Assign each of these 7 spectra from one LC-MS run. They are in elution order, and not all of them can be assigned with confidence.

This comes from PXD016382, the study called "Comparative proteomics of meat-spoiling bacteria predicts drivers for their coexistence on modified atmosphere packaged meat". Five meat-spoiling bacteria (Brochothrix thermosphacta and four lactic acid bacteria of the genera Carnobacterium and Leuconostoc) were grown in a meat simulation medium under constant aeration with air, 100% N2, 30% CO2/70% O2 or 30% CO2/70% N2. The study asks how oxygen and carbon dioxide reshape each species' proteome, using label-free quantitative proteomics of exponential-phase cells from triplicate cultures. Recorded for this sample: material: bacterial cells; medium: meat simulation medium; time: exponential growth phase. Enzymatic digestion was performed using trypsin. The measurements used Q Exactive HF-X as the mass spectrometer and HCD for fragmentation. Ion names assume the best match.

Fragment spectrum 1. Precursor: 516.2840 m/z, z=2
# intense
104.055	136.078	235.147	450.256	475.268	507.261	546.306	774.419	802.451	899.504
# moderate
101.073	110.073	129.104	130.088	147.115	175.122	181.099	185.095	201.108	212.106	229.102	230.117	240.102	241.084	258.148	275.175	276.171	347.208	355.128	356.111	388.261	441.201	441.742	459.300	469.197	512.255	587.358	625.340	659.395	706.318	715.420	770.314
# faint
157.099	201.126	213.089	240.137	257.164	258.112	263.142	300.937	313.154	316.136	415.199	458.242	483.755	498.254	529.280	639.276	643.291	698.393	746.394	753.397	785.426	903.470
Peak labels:
m/z 147.115: y1
m/z 275.175: y2
m/z 388.261: y3
m/z 459.300: y4
m/z 587.358: y5
m/z 715.420: y6
m/z 802.451: y7
m/z 899.504: y8
m/z 450.256: y8(2+)
m/z 229.102: b2
m/z 316.136: b3
m/z 643.291: b6
m/z 129.104: y1-H2O
m/z 130.088: y1-NH3
m/z 257.164: y2-H2O
m/z 258.148: y2-NH3
m/z 698.393: y6-NH3
m/z 785.426: y7-NH3
m/z 441.742: y8-NH3(2+)
m/z 201.108: a2
m/z 507.261: precursor-NH3(2+)
m/z 157.099: internal PS-CO
m/z 185.095: internal PS
m/z 313.154: internal PSQ
m/z 415.199: internal SQQA
m/z 512.255: internal PSQQA
m/z 625.340: internal PSQQAL
m/z 101.073: Imm-Q
m/z 104.055: Imm-M
Putative IDs:
* MPSQQALQK with an M+1 precursor	90%
Monoisotopic mass: 1029.5277 Da | Matched intensity: 54% | Stretches of unproven order: none

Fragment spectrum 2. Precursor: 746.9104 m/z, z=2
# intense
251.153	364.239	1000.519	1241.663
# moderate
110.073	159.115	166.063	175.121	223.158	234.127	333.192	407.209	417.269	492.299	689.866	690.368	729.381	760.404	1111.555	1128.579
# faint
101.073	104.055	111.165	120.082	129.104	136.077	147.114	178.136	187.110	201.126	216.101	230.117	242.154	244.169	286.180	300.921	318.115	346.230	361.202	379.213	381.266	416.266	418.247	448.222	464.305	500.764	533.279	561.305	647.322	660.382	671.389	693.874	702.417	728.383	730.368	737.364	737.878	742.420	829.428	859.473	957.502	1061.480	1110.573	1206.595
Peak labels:
m/z 175.121: y1
m/z 333.192: y3
m/z 448.222: y4
m/z 561.305: y5
m/z 660.382: y6
m/z 1000.519: y9
m/z 500.764: y9(2+)
m/z 1128.579: y10
m/z 1241.663: y11
m/z 689.866: y12(2+)
m/z 251.153: b2
m/z 364.239: b3
m/z 492.299: b4
m/z 1110.573: y10-H2O
m/z 1111.555: y10-NH3
m/z 346.230: b3-H2O
m/z 223.158: a2
m/z 464.305: a4
m/z 242.154: internal LQ
m/z 379.213: internal HLQ
m/z 101.073: Imm-Q
m/z 110.073: Imm-H
m/z 690.368: y12(2+)+i
Putative IDs:
* LHLQPNEVIDGTR with an M+1 precursor	99%
Monoisotopic mass: 1490.7841 Da | Matched intensity: 67% | Stretches of unproven order: P5-E7, G11-T12

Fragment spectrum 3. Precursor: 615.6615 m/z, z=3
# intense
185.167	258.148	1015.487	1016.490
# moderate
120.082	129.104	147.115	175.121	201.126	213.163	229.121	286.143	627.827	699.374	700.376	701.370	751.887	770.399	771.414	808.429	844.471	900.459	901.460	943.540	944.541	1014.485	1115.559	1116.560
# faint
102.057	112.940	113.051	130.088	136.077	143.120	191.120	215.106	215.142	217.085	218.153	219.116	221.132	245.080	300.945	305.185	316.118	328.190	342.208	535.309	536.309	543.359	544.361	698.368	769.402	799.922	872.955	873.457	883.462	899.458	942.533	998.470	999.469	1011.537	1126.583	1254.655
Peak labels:
m/z 147.115: y1
m/z 218.153: y2
m/z 305.185: y3
m/z 883.462: y8
m/z 1126.583: y10
m/z 1254.655: y12
m/z 627.827: y12(2+)
m/z 701.370: y13(2+)
m/z 751.887: y14(2+)
m/z 808.429: y15(2+)
m/z 872.955: y16(2+)
m/z 229.121: b2
m/z 342.208: b3
m/z 770.399: b14(2+)
m/z 129.104: y1-H2O
m/z 130.088: y1-NH3
m/z 799.922: y15-NH3(2+)
m/z 700.376: b7-H2O
m/z 201.126: a2
m/z 102.057: Imm-E
m/z 120.082: Imm-F
m/z 136.077: Imm-Y
m/z 873.457: y16(2+)+i
Putative IDs:
* VELTFGADKLTNSYSAK with an M+1 precursor	99%
Monoisotopic mass: 1842.9363 Da | Matched intensity: 30% | Stretches of unproven order: G6-A7, D8-K9, L10-Y14

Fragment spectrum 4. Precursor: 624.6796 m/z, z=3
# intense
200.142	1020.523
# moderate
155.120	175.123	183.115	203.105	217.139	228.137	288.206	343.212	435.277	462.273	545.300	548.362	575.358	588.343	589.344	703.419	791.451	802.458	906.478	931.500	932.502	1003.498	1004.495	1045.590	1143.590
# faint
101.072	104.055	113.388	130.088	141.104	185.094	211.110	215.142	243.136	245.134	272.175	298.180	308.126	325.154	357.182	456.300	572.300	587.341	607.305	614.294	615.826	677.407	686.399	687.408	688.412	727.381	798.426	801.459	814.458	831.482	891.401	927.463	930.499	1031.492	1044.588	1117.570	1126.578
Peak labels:
m/z 175.123: y1
m/z 288.206: y2
m/z 462.273: y4
m/z 575.358: y5
m/z 703.419: y6
m/z 831.482: y7
m/z 614.294: b5
m/z 727.381: b6
m/z 798.426: b7
m/z 927.463: b8
m/z 686.399: y6-NH3
m/z 343.212: y6-H2O(2+)
m/z 814.458: y7-NH3
m/z 101.072: Imm-Q
m/z 687.408: y6-NH3+i
Putative IDs:
* KNNEQLAELQQLSSIR with an M+1 precursor	90%
Monoisotopic mass: 1869.9908 Da | Matched intensity: 15% | Stretches of unproven order: K1-Q5

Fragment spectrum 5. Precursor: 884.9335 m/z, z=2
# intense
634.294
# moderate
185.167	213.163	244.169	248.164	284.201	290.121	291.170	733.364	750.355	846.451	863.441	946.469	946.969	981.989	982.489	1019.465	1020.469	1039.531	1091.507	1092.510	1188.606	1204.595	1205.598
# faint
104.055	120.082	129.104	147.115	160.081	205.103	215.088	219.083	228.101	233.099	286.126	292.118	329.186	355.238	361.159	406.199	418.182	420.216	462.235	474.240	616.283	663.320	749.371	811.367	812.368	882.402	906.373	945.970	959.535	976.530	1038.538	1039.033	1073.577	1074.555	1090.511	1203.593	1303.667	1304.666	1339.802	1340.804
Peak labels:
m/z 147.115: y1
m/z 291.170: y3
m/z 406.199: y4
m/z 634.294: y6
m/z 733.364: y7
m/z 846.451: y8
m/z 959.535: y9
m/z 1073.577: y10
m/z 1188.606: y11
m/z 233.099: b2
m/z 418.182: b4
m/z 129.104: y1-H2O
m/z 616.283: y6-H2O
m/z 215.088: b2-H2O
m/z 286.126: b3-H2O
m/z 906.373: b8-NH3
m/z 1019.465: b9-NH3
m/z 205.103: a2
m/z 104.055: Imm-M
m/z 1020.469: b9-NH3+i
Putative IDs:
* MTANYN(+0.98)NILVPMDGSK	75%
* MTANYNN(+0.98)ILVPMDGSK	10%
The fragments leave the site open.

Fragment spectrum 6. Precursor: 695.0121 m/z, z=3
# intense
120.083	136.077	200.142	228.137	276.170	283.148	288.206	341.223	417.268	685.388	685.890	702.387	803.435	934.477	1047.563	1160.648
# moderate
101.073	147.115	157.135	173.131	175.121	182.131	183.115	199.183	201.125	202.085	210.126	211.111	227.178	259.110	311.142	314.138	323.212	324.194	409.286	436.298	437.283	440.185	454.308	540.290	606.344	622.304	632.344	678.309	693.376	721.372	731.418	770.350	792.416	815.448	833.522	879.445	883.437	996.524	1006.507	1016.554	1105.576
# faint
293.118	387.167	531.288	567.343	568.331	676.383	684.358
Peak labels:
m/z 175.121: y1
m/z 288.206: y2
m/z 540.290: y4
m/z 770.350: y6
m/z 883.437: y7
m/z 996.524: y8
m/z 684.358: y12(2+)
m/z 311.142: b2
m/z 440.185: b3
m/z 283.148: a2
m/z 101.073: Imm-Q
m/z 120.083: Imm-F
m/z 136.077: Imm-Y
Putative IDs:
* FYEFQSGNILIDDHDIR with an M+1 precursor	98%
Monoisotopic mass: 2080.9854 Da | Matched intensity: 20% | Stretches of unproven order: F1-Y2, F4-Q5, S6-I9, H14-D15

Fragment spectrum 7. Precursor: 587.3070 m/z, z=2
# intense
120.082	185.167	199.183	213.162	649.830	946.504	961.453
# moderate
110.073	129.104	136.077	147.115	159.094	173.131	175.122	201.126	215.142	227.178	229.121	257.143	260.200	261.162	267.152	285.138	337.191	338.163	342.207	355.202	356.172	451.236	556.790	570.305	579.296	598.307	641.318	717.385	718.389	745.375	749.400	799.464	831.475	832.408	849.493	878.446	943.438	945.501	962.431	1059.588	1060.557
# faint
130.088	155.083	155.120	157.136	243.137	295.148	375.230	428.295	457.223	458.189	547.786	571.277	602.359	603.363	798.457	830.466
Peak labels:
m/z 175.122: y1
m/z 451.236: y3
m/z 598.307: y4
m/z 745.375: y5
m/z 832.408: y6
m/z 961.453: y7
m/z 213.162: b2
m/z 342.207: b3
m/z 943.438: y7-H2O
m/z 185.167: a2
m/z 120.082: Imm-F
Putative IDs:
* LVESFFFER	99%
Monoisotopic mass: 1172.5866 Da | Matched intensity: 31% | Stretches of unproven order: L1-V2, F7-E8